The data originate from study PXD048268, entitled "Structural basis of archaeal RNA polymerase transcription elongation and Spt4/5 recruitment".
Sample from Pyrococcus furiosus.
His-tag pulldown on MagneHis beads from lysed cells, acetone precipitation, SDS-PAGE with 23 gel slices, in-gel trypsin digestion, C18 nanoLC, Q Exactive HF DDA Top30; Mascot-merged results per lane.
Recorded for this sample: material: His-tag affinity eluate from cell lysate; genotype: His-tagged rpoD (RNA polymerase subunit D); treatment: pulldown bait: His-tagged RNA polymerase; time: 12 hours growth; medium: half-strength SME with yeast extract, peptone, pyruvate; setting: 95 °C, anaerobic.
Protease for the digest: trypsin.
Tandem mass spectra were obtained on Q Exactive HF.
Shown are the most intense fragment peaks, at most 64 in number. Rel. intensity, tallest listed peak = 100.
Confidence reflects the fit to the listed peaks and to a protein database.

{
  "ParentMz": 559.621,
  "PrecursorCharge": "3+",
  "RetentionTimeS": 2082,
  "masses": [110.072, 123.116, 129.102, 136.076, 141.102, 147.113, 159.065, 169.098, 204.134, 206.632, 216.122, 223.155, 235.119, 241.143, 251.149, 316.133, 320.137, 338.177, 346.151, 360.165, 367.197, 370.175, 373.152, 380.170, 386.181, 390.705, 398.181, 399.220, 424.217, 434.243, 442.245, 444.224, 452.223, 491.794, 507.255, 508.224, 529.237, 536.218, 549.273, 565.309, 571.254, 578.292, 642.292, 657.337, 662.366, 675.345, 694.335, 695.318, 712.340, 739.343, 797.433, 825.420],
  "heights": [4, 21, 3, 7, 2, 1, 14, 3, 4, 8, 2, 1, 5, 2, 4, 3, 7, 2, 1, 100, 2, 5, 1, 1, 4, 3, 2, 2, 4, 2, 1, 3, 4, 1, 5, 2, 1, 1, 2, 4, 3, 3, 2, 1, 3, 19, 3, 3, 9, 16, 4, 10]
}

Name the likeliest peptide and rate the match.
YPHLSNILPAM[Oxidation]GYGK
Confidence: high

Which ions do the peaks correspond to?
imm. H (110.072), y1-H2O (129.102), imm. Y (136.076), y1 (147.113), y2 (204.134), internal PAM[Oxidation] (316.133), y7-CH4SO²⁺ (338.177), y3 (367.197), y7²⁺ (370.175), internal PAM[Oxidation]G (373.152), b3-H2O (380.170), b3 (398.181), y4 (424.217), internal HLSN (452.223), y5-CH4SO (507.255), internal PAM[Oxidation]GY (536.218), y5 (571.254), y6-CH4SO (578.292), y6 (642.292), y7-CH4SO (675.345), b6-H2O (694.335), b6-NH3 (695.318), b6 (712.340), y7 (739.343), a7 (797.433), b7 (825.420)